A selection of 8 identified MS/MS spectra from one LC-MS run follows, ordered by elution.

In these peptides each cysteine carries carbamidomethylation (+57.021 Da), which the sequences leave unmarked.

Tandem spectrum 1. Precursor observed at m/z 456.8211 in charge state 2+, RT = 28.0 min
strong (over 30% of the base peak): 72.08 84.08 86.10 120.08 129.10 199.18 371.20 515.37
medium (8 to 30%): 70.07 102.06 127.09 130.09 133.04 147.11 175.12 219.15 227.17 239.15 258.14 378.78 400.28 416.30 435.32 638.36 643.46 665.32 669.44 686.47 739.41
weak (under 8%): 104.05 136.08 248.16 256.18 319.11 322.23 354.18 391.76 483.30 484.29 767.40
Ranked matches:
#1 ILK[Carbamyl]VIRK (85%)
#2 [Carbamyl]-ILKVIRK (5%)
The fragments leave the site open.
Precursor error: -0.4 ppm
Peak labels (top candidate):
m/z 72.08: immonium V
m/z 84.08: immonium K-NH3
m/z 86.10: immonium L/I
m/z 129.10: y1-H2O
m/z 130.09: y1-NH3
m/z 147.11: y1
m/z 199.18: a2
m/z 227.17: b2
m/z 391.76: y6-NH3++
m/z 400.28: y6++
m/z 416.30: y3
m/z 515.37: y4
m/z 669.44: y5-NH3
m/z 686.47: y5

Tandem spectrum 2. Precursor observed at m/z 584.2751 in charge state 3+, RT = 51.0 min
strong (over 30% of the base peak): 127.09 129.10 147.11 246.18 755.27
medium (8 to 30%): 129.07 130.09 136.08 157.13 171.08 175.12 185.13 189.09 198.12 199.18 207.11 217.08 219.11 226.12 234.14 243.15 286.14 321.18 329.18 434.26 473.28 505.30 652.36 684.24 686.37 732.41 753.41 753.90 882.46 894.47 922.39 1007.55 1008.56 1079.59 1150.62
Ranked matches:
#1 AGHCEEAIETFALSSK isolated at M+1 (99%)
Peak labels:
m/z 129.07: b2
m/z 129.10: y1-H2O
m/z 130.09: y1-NH3
m/z 147.11: y1
m/z 234.14: y2
m/z 321.18: y3
m/z 434.26: y4
m/z 505.30: y5
m/z 652.36: y6
m/z 684.24: b6
m/z 753.41: y7
m/z 755.27: b7
m/z 882.46: y8

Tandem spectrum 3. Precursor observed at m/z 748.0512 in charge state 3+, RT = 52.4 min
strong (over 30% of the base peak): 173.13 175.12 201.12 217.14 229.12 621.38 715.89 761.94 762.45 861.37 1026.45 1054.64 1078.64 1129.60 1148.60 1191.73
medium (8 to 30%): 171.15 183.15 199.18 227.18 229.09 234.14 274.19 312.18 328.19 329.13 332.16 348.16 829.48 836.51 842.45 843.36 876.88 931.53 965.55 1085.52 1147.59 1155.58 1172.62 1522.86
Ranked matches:
#1 VTDNECPAYLLESKPVLHR isolated at M+1 (98%)
Peak labels:
m/z 173.13: a2
m/z 175.12: y1
m/z 201.12: b2
m/z 312.18: y2
m/z 329.13: int(CPA)
m/z 332.16: int(PAY)
m/z 621.38: y5
m/z 761.94: y13++
m/z 836.51: y7
m/z 965.55: y8
m/z 1078.64: y9
m/z 1191.73: y10
m/z 1522.86: y13

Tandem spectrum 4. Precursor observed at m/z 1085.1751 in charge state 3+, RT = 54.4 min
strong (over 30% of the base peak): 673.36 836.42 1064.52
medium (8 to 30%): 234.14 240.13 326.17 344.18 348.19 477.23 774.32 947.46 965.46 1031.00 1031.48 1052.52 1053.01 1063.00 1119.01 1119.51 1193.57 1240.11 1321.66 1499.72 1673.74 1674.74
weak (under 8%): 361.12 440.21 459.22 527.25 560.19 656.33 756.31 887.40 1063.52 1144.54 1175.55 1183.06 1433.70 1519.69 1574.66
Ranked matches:
#1 TLEAEDDLKGDEEEVQEKEVEYPVENSK isolated at M+2 (99%)
Peak labels:
m/z 234.14: y2
m/z 326.17: b3-H2O
m/z 344.18: b3
m/z 348.19: y3
m/z 440.21: int(PVEN)
m/z 459.22: y4-H2O
m/z 477.23: y4
m/z 527.25: int(PVENS)
m/z 656.33: y6-NH3
m/z 673.36: y6
m/z 756.31: b7-H2O
m/z 774.32: b7
m/z 836.42: y7
m/z 887.40: b8
m/z 947.46: y8-H2O
m/z 965.46: y8
m/z 1064.52: y9
m/z 1119.01: y19++
m/z 1119.51: y19++ M+1
m/z 1175.55: y10-H2O
m/z 1183.06: y20++
m/z 1193.57: y10
m/z 1321.66: y11
m/z 1433.70: y12-NH3
m/z 1574.66: b14
m/z 1673.74: b15
m/z 1674.74: b15 M+1

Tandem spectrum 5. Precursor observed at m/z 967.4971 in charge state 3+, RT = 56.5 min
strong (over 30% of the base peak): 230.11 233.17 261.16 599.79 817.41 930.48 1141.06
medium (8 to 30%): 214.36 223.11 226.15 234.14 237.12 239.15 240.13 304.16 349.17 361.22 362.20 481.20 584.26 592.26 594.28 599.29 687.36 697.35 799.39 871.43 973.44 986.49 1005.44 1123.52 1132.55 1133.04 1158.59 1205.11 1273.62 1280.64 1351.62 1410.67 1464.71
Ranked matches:
#1 IFTQKPNGNIEFVHDLDIPKGADDSK isolated at M+2 (90%)
Peak labels:
m/z 226.15: int(KP)
m/z 230.11: int(TQ)
m/z 233.17: a2
m/z 234.14: y2
m/z 261.16: b2
m/z 349.17: y3
m/z 362.20: b3
m/z 481.20: int(HDLD)
m/z 584.26: int(PKGADD)
m/z 592.26: y6
m/z 799.39: y8-H2O
m/z 817.41: y8
m/z 930.48: y9
m/z 1132.55: y21-NH3++
m/z 1141.06: y21++
m/z 1158.59: y11
m/z 1205.11: y22++
m/z 1273.62: y12
m/z 1410.67: y13

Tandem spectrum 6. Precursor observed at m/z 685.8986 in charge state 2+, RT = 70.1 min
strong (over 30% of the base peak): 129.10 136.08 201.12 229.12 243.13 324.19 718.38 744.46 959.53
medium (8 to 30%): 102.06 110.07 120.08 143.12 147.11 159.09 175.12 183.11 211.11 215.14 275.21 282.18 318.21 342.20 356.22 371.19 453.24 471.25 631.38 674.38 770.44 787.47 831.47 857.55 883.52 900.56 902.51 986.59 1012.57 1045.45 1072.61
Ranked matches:
#1 DLLEIEK[Carbamyl]LLNK (85%)
Precursor error: +0.7 ppm
Peak labels:
m/z 102.06: immonium E
m/z 129.10: y1-H2O
m/z 147.11: y1
m/z 201.12: a2
m/z 211.11: b2-H2O
m/z 229.12: b2
m/z 324.19: b3-H2O
m/z 342.20: b3
m/z 356.22: int(LLE)
m/z 453.24: b4-H2O
m/z 471.25: b4
m/z 770.44: y6-NH3
m/z 787.47: y6
m/z 883.52: y7-NH3
m/z 900.56: y7
m/z 1012.57: y8-NH3

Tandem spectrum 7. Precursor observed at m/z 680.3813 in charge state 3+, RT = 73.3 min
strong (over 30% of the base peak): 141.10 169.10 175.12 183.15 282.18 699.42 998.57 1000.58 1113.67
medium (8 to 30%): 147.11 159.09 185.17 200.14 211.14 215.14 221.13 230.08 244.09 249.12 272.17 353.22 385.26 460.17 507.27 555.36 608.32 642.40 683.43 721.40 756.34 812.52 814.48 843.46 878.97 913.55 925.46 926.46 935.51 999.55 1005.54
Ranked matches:
#1 APLASEENILSTLGPKLER isolated at M+1 (99%)
Peak labels:
m/z 141.10: a2
m/z 169.10: b2
m/z 175.12: y1
m/z 183.15: int(PL-CO)
m/z 211.14: int(PL)
m/z 215.14: int(TL)
m/z 244.09: int(EN)
m/z 282.18: b3
m/z 353.22: b4
m/z 460.17: int(SEEN)
m/z 642.40: y5
m/z 699.42: y6
m/z 843.46: y15++
m/z 878.97: y16++
m/z 913.55: y8
m/z 925.46: b9
m/z 926.46: b9 M+1
m/z 935.51: y17++
m/z 1000.58: y9
m/z 1113.67: y10

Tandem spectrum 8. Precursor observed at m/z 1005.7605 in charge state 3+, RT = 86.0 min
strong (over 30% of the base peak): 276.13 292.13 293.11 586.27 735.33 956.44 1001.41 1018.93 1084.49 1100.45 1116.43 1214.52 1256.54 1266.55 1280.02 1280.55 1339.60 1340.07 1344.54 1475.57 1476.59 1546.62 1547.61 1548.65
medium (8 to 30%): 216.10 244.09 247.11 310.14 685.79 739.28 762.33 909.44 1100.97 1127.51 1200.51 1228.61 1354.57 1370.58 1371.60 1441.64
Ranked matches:
#1 NEWRPSWQGDNVAMEVDYVEMFQY and a sodium ion in place of a proton (+21.982 Da), position not fixed by the fragments (90%)
Peak labels:
m/z 216.10: a2
m/z 244.09: b2
m/z 276.13: int(FQ)
m/z 292.13: y2-H2O
m/z 293.11: y2-NH3
m/z 310.14: y2
m/z 586.27: b4
m/z 685.79: b11++
m/z 735.33: b12++
m/z 762.33: b13-NH3++
m/z 956.44: b7
m/z 1018.93: b17++
m/z 1084.49: b8
m/z 1100.45: b18++
m/z 1116.43: y8
m/z 1214.52: b20++
m/z 1256.54: b10
m/z 1280.02: b21++
m/z 1344.54: y10
m/z 1370.58: b11
m/z 1475.57: y11
m/z 1546.62: y12

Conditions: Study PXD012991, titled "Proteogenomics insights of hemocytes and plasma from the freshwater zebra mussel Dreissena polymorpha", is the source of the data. The sample analysed here came from Dreissena polymorpha. Protease for the digest: trypsin. Instrument | Q Exactive.